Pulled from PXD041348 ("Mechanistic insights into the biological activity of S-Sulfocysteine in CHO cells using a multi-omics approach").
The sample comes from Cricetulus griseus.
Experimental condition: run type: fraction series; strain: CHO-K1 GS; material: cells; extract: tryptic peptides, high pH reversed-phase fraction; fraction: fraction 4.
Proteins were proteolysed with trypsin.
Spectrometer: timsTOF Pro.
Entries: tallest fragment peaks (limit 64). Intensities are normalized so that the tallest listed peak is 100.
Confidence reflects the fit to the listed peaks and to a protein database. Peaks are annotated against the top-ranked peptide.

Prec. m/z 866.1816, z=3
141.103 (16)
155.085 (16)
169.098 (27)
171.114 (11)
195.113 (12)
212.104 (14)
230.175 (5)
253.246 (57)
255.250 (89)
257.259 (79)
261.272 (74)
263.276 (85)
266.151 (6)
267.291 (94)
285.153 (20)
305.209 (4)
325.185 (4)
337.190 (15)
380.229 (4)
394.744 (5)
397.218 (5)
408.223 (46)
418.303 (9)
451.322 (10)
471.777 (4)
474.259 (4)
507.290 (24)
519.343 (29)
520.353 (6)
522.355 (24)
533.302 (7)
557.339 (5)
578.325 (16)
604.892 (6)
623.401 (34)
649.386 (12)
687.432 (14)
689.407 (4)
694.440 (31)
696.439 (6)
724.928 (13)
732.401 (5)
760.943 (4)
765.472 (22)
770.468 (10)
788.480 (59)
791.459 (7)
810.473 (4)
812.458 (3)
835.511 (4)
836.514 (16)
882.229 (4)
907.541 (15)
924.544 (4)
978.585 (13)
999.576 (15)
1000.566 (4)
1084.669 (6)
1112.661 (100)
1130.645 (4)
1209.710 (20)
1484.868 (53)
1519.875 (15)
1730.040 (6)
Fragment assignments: 212.104 is int PGG; 266.151 is int PPA; 285.153 is int AAAA; 325.185 is int PGGL; 408.223 is int PPAAA; 451.322 is y1; 507.290 is int PPAAAV; 519.343 is b2; 522.355 is y2; 623.401 is y3; 687.432 is b4; 694.440 is y4; 765.472 is y5; 770.468 is b5-H2O; 788.480 is b5; 836.514 is y6; 907.541 is y7; 924.544 is b7-H2O; 978.585 is y8; 999.576 is b8; 1084.669 is a9; 1112.661 is b9; 1209.710 is b10; 1484.868 is y14; 1519.875 is b14
Leading candidate: [TMTpro]-LTPATPGGLPPAAAVAAAAATAK[TMTpro] (prob. 0.99)
Chemical formula: C105[13C]14H200N26[15N]4O33
Calculated monoisotopic mass: 2595.5245 Da
Mass error: -0.6 ppm
Backbone bonds with an ion: 15 of 22
Measured neutral mass: 2595.523 Da
Specificity: one end was not made by the enzyme